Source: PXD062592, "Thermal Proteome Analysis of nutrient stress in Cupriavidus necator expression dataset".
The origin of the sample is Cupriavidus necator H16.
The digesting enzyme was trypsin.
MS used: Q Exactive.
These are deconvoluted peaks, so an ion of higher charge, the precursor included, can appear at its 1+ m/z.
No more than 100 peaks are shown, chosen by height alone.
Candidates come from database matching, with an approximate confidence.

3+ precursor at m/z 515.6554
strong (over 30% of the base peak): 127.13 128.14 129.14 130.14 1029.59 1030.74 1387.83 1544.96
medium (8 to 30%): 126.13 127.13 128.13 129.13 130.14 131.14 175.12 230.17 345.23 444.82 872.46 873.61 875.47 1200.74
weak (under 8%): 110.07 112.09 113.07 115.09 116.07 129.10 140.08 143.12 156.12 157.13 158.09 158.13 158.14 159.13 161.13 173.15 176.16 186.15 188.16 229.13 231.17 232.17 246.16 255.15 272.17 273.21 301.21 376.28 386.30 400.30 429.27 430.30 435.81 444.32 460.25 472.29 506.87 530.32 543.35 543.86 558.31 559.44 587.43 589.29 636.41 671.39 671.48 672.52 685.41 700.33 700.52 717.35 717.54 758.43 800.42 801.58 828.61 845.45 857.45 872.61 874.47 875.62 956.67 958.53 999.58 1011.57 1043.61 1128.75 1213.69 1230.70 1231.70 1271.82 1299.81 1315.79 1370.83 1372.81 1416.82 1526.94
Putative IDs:
1. K(+229.16)LK(+229.16)QEDVAR: 65%
2. (+229.16)-KLK(+229.16)QEDVAR: 20%
Positional isomers that this scan does not fully resolve.
Fragment matches for the first candidate: parent+ (1544.96), tag reporter (130.14), tag reporter (128.14), tag reporter (129.14), tag reporter (127.13), tag reporter (129.13), b6+ (1200.74), tag reporter (128.13), tag reporter (126.13), y1+ (175.12), intact tag (230.17), tag reporter (127.13), tag reporter (130.14), y3+ (345.23), tag reporter (131.14), b3+ (828.61), y1-NH3+ (158.09), b8+ (1370.83), b7+ (1299.81), R-NH3 immonium (112.09), y6+ (717.35), y4+ (460.25), b4+ (956.67), y2-NH3+ (229.13), a7+ (1271.82), y2+ (246.16), y5+ (589.29), b5++ (543.35), intact tag M+1 (231.17), y6-NH3+ (700.33)